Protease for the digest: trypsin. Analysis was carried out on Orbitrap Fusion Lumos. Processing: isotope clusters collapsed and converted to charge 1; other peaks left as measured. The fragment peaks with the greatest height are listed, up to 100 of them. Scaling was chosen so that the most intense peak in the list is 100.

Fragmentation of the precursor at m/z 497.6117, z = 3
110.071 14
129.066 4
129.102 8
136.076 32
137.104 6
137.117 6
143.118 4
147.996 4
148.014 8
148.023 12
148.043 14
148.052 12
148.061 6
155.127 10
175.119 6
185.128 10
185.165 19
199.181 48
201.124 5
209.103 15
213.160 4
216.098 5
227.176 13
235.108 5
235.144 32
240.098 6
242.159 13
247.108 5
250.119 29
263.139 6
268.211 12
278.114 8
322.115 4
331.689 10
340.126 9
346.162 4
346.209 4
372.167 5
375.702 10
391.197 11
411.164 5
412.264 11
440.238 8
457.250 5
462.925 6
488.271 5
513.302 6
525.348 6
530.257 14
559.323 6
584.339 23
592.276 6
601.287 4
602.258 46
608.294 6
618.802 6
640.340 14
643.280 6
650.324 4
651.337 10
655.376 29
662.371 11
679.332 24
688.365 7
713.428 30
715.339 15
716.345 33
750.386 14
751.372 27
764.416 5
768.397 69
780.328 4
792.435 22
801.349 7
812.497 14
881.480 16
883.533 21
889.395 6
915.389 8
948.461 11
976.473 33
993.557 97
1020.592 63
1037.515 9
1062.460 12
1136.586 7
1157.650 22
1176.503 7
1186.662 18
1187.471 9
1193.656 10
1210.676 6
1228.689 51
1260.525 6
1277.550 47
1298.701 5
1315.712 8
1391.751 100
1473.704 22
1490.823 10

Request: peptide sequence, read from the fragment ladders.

The precursor at m/z 497.6117 with charge 3+ has a neutral mass of 1489.813 Da.

Beginning at water plus a proton (19.018), read the y ions from the C-terminus:
y1 155.127: +136.109 = K(+8.01)
y2 242.159: +87.032 = S
y4 412.264: +170.105 = maybe A + V, or G + L/I; order not shown
y5 525.348: +113.084 = L/I
y7 713.428: +188.080 = maybe G + M, or S + T; order not shown
y8 812.497: +99.069 = V
y9 883.533: +71.036 = A
y10 1020.592: +137.059 = H
y11 1157.650: +137.058 = H
y12 1228.689: +71.039 = A
y13 1391.751: +163.062 = Y
Gap between the last y ion and the whole peptide (MH+): 99.07 = V

For the b series, read from the N-terminus and start from a proton (1.007):
b2 263.139: +262.132 = maybe V + Y; order not shown
b? 608.294: +345.155 = residues left unassigned
b? 679.332: +71.038 = A
b? 1136.586: +457.254 = residues left unassigned
Last b ion to whole peptide (MH+, less water): 336.22 = residues left unassigned

Across the two ladders, b 1136.586 to the complement of y 412.264: 57.02 = G
Across the two ladders, b 1136.586 to the complement of y 242.159: 113.08 = L/I

Partial sequence: VYAHHAV[188.080 Da]LGLSK[+8.0142]. L stands for leucine or isoleucine, which have the same mass.

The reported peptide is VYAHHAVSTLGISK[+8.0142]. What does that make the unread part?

ST accounts for the 188.080 gap (calc. 188.080).
Peptide mass: 1489.813 Da (calculated).

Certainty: very high
Fragment annotation: 155.127 = y1, 242.159 = y2, 412.264 = y4, 525.348 = y5, 713.428 = y7, 812.497 = y8, 883.533 = y9, 1020.592 = y10, 1157.650 = y11, 1228.689 = y12, 1391.751 = y13, 263.139 = b2, 608.294 = b5, 679.332 = b6, 1136.586 = b11, 137.117 = y1-H2O, 1210.676 = y12-H2O, 948.461 = b9-H2O, 235.144 = a2, 651.337 = a6, 1490.823 = p, 346.162 = internal-AHH, 372.167 = internal-YAH, 110.071 = immonium H, 136.076 = immonium Y